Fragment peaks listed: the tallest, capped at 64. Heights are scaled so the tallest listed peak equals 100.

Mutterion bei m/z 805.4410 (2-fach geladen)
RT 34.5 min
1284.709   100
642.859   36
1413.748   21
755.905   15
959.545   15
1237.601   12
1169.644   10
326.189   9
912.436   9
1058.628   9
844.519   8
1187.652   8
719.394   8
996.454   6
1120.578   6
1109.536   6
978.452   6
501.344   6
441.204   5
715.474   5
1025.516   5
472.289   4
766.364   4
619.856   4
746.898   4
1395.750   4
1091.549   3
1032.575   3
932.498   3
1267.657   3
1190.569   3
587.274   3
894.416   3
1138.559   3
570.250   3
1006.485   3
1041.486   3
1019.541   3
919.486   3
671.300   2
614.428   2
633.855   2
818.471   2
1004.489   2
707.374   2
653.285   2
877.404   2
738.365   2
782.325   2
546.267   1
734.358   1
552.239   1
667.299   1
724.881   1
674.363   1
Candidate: VPEPT(+27.99)VDETIQILK
Match probability: 90%
Elemental formula: C72H120N16O25
Calculated monoisotopic mass: 1608.8611 Da
Precursor mass error: +4.0 ppm
Cleavages seen: 11 of 13
From protein: Chaperone protein ClpC1, chloroplastic (CLPC1, Q9FI56)
Location: 433-446
Taxon: Arabidopsis thaliana
Measured neutral mass: 1608.867 Da
Interpreted peaks:
| m/z | ion |
|---|---|
| 501.344 | y4 |
| 614.428 | y5 |
| 633.855 | y11-H2O++ |
| 642.859 | y11++ |
| 667.299 | internal PEPT(+27.99)VD |
| 707.374 | y12++ |
| 715.474 | y6 |
| 738.365 | a7 |
| 746.898 | y13-H2O++ |
| 755.905 | y13++ |
| 766.364 | b7 |
| 844.519 | y7 |
| 877.404 | b8-H2O |
| 959.545 | y8 |
| 978.452 | b9-H2O |
| 996.454 | b9 |
| 1058.628 | y9 |
| 1109.536 | b10 |
| 1169.644 | y10-H2O |
| 1187.652 | y10 |
| 1237.601 | b11 |
| 1284.709 | y11 |
| 1395.750 | y12-H2O |
| 1413.748 | y12 |

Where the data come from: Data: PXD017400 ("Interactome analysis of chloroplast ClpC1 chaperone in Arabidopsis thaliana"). The sample was prepared from Arabidopsis thaliana. Conditions of this sample: material: rosette leaf, StrepTactin affinity eluate. Protease: trypsin. Instrument used: Q Exactive.